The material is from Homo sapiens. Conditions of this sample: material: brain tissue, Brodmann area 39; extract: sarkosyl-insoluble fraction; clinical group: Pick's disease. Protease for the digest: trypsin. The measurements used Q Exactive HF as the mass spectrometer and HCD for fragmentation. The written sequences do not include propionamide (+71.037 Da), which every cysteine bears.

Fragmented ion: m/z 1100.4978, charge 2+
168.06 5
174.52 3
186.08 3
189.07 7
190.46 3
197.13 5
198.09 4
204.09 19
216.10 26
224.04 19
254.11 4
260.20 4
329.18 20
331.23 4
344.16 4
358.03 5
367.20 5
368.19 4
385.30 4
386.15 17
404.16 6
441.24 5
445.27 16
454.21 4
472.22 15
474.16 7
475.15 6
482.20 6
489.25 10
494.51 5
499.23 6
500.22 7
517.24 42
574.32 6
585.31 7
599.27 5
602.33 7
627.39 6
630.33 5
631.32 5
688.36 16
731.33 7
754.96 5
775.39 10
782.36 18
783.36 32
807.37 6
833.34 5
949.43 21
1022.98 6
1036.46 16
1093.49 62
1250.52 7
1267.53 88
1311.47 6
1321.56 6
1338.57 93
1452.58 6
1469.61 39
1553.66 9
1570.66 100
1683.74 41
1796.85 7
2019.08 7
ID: GMSQLITMACGSCSNENALK [0.99]
Mods: only the fixed ones; Elemental formula: C87H150N26O32S4; Calculated monoisotopic mass: 2198.9792 Da; Error: +0.8 ppm; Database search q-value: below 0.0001; Neutral mass: 2198.981 Da; Order not shown by the fragments: G1-M2, S3-Q4, L19-K20
What each peak is:
189.07 → b(2)
198.09 → internal SQ-H2O
216.10 → internal SQ
260.20 → y(2)
329.18 → internal SQL
331.23 → y(3)
386.15 → b(4)-H2O
404.16 → b(4)
445.27 → y(4)
489.25 → a(5)
499.23 → b(5)-H2O
500.22 → b(5)-NH3
517.24 → b(5)
574.32 → y(5)
602.33 → a(6)
630.33 → b(6)
688.36 → y(6)
775.39 → y(7)
949.43 → y(8)
1036.46 → y(9)
1093.49 → y(10)
1250.52 → y(11)-NH3
1267.53 → y(11)
1321.56 → y(12)-NH3
1338.57 → y(12)
1452.58 → y(13)-NH3
1469.61 → y(13)
1553.66 → y(14)-NH3
1570.66 → y(14)
1683.74 → y(15)
1796.85 → y(16)